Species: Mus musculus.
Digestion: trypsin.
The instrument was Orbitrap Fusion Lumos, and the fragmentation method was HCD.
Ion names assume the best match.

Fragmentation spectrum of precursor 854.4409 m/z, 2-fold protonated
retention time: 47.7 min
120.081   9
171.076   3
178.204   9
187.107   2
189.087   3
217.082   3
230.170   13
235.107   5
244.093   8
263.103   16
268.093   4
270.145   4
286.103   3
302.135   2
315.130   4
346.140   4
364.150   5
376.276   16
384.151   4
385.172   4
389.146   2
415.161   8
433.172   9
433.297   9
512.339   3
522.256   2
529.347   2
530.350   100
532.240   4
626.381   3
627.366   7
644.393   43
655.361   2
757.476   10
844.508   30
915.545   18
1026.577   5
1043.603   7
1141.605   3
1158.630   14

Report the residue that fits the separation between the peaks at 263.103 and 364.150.
A residue mass of 101.048, that of threonine (T), matches the observed gap of 101.047.

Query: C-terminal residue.
It is lysine (K).

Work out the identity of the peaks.
ion	m/z
imm(F)	120.081
int. TS-H2O	171.076
int. SV	187.107
int. TS	189.087
int. DT	217.082
tag ion	230.170
a2	235.107
int. DQ	244.093
b2	263.103
int. SVD	302.135
int. DQA	315.130
b3-H2O	346.140
b3	364.150
y1	376.276
b4-H2O	433.172
y2	433.297
y3-H2O	512.339
y3	530.350
b5-H2O	532.240
y4-H2O	626.381
y4-NH3	627.366
y4	644.393
y5	757.476
y6	844.508
y7	915.545
y8-NH3	1026.577
y8	1043.603
y9-NH3	1141.605
y9	1158.630

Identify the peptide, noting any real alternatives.
#1 FDTSVDQASINPGK[TMT6plex]: 99%

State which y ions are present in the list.
y1, y2, y3, y4, y5, y6, y7, y8 and y9.

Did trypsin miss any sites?
None present.

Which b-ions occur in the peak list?
b2 and b3.

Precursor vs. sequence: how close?
The m/z calculates to 854.4412, so the error is -0.3 ppm.